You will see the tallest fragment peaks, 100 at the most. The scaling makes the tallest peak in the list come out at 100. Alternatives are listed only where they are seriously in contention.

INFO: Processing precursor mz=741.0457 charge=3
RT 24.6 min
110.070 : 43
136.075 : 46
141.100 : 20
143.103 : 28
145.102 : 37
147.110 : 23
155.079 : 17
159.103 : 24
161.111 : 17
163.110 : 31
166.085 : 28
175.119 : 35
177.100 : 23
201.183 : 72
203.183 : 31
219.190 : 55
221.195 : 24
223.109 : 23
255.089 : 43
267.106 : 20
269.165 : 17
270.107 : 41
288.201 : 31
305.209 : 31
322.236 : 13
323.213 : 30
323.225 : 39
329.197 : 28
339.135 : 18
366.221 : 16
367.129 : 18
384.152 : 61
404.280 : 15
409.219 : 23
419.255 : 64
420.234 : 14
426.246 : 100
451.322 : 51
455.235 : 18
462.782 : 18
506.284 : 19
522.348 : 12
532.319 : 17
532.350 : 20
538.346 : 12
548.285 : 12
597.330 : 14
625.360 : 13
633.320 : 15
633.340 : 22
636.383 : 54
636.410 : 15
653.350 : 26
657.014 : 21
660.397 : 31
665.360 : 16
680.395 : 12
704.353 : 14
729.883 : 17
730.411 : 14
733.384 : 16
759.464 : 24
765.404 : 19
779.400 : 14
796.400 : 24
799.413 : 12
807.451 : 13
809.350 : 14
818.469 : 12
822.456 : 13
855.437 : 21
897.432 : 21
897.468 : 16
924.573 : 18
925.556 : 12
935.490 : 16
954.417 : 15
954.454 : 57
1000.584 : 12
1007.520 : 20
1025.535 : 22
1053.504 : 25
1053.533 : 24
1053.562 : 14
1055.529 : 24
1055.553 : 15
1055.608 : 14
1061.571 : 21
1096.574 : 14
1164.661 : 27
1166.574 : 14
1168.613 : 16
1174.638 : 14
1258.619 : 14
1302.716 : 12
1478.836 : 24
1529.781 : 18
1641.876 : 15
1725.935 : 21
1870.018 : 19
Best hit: [iTRAQ8plex]-NSFEDGVLGTTC[Carbamidomethyl]PIPPGR (confidence 99%)
Calculated monoisotopic mass: 2220.1152 Da
Precursor error: +0.0 ppm
Explained intensity: 23%
Backbone bonds with an ion: 13 of 17
Protein: L-ascorbate oxidase (Ahy_A08g037718, A0A445BRK8)
Taxon: Arachis hypogaea
Precursor neutral mass: 2220.115 Da
Order taken from the database: E4-D5, G9-T10, P13-I14, P16-G17
Marked peaks: 175.119 y(1), 329.197 y(3), 409.219 y(4)-NH3, 419.255 b(1), 426.246 y(4), 506.284 b(2), 625.360 a(3), 636.383 y(6), 653.350 b(3), 779.400 y(7)-NH3, 796.400 y(7), 897.432 b(5), 897.468 y(8), 954.454 b(6), 1053.504 b(7), 1055.529 y(10), 1168.613 y(11)

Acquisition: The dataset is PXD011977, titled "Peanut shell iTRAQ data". Source organism: Arachis hypogaea. Sample conditions: run type: fraction series; material: shell; extract: high-pH reversed-phase peptide fraction; itraq channels: mixed treatment conditions. The proteins underwent trypsin digestion. For these measurements the instrument was TripleTOF 5600.